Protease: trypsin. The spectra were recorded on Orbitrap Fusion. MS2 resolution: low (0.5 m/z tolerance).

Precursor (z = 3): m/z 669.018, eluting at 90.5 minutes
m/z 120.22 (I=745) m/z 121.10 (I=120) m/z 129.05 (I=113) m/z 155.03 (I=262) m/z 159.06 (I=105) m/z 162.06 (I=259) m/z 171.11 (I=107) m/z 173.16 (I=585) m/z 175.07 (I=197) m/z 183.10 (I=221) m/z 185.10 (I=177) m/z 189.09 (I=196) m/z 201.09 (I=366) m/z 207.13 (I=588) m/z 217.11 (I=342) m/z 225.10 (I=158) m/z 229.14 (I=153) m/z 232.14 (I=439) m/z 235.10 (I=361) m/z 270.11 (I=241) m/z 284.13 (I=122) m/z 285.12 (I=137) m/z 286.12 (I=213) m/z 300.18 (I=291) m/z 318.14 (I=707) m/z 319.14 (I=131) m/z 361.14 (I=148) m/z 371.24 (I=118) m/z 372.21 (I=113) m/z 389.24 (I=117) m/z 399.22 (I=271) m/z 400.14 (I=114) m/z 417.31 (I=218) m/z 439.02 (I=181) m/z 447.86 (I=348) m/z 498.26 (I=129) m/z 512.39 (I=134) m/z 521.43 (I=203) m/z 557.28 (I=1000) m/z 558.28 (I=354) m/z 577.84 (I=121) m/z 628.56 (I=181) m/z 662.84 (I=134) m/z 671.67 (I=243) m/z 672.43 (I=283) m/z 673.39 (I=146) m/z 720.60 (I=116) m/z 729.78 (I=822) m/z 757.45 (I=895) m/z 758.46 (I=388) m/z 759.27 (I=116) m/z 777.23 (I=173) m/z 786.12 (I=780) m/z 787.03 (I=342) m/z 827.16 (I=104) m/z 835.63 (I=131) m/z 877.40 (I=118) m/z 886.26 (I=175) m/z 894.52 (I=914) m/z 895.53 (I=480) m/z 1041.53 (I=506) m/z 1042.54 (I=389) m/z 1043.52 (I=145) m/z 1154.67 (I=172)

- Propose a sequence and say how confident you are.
  - FSTVIDSTLFHSLPVEGR [almost certain, 99%]

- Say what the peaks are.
  120.22 is Imm-F, 175.07 is y1, 207.13 is a2, 217.11 is b2-H2O, 232.14 is y2, 235.10 is b2, 318.14 is b3-H2O, 361.14 is y3, 447.86 is y8++, 512.39 is y9-H2O++, 521.43 is y9++, 557.28 is y5, 558.28 is y5 13C, 577.84 is y10++, 628.56 is y11++, 729.78 is y13++, 757.45 is y7, 758.46 is y7 13C, 786.12 is y14++, 835.63 is y15++, 886.26 is y16++, 894.52 is y8, 895.53 is y8 13C, 1041.53 is y9, 1042.54 is y9 13C, 1154.67 is y10

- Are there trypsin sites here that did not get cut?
  No missed cleavages.

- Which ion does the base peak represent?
  The annotation at m/z 557.28 is y5, which stands for the last 5 residues (PVEGR), charge 1+.

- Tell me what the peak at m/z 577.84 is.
  That's y10++ at m/z 577.84, in other words the last 10 residues (LFHSLPVEGR), charge 2+.